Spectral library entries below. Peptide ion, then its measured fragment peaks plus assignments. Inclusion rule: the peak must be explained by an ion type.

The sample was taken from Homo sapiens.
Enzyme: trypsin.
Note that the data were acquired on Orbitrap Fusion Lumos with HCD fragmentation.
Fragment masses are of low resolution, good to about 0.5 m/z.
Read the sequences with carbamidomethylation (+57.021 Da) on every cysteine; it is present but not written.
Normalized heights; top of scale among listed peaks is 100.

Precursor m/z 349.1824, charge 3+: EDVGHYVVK
102.09,20 [a1] 110.12,46 [imm(H)] 129.18,100 [y1-H2O] 136.08,36 [imm(Y)] 147.15,97 [y1] 227.09,27 [b2-H2O] 235.15,21 [y6³⁺] 246.18,61 [y2]
323.18,42 [y5²⁺] 345.19,21 [y3] 351.79,85 [y6²⁺] 508.29,67 [y4] 702.39,32 [y6]
Probability correct: 99%